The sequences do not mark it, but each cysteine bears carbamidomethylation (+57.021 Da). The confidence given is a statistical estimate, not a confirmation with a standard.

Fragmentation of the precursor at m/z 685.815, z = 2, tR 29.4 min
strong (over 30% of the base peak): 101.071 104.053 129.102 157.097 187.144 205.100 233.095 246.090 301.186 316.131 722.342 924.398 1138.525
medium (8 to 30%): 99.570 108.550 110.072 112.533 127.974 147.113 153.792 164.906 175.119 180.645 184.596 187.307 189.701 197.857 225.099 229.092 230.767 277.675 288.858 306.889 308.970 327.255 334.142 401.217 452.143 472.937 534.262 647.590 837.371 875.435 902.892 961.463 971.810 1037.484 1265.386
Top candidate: TMTLSDSTNTGSR
Posterior probability: 99%
Modified residues: none; Theoretical neutral mass: 1369.6144 Da; Bonds covered: 7 of 12; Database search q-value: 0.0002; Protein match: AHNAK nucleoprotein (AHNAK, A0A671VWS5); Location: 242-254; Species: Sparus aurata
Peak labels: 205.100 is a2; 924.398 is y9; 233.095 is b2; 722.342 is y7; 316.131 is b3-H2O; 104.053 is M immonium; 1138.525 is y11; 175.119 is y1; 534.262 is b5; 334.142 is b3; 837.371 is b8; 1037.484 is y10

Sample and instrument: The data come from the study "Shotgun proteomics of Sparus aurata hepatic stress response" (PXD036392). The sample originates from Sparus aurata. The protein sample was treated with trypsin for digestion. Spectra from Q Exactive.